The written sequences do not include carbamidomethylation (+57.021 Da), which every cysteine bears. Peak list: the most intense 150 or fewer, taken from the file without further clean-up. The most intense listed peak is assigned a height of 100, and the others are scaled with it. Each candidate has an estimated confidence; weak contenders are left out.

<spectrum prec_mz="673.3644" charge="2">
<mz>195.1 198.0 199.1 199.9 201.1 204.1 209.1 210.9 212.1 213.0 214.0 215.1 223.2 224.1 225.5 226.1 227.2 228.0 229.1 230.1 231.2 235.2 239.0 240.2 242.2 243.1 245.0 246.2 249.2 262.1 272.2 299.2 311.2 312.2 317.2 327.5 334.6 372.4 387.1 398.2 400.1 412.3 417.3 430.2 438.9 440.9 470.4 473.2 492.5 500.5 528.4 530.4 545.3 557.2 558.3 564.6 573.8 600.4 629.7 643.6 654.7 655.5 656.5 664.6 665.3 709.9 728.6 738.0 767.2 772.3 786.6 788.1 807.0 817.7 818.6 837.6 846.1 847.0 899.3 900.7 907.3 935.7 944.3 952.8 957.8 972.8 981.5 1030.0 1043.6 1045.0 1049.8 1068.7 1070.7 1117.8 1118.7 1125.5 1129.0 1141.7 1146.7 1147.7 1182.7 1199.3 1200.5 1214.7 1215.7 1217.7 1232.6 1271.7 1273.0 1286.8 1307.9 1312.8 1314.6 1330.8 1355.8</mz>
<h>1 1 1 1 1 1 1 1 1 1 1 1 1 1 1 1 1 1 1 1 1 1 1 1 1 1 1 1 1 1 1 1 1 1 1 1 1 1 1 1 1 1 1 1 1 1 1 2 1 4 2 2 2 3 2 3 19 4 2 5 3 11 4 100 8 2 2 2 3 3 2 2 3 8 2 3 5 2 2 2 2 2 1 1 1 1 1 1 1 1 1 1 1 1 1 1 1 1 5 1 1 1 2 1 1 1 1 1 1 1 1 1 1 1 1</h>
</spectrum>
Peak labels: 643.6 y5, 1146.7 y9, 573.8 y9++, 557.2 b5-NH3, 664.6 prec-H2O++, 665.3 prec-NH3++, 1147.7 y9 iso1
Assignment: QAPNYEIINRK
Chance of being right: 99%
Mods: none; Molecular formula: C59H96N18O18; Monoisotopic mass: 1344.7150 Da; Mass error: -0.6 ppm; Share of listed intensity explained: 55%; Bonds covered: 2 of 10; Source protein: Proline dipeptidase (NWMN_1434, A0A0H3KCW8); Protein positions: 62-72; Organism: Staphylococcus aureus; Stretches of unproven order: Q1-A2, P3-E6, I7-K11

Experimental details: The specimen is from Staphylococcus aureus subsp. aureus str. Newman. Proteins were proteolysed with trypsin. Expect fragment mass errors of up to 0.5 m/z.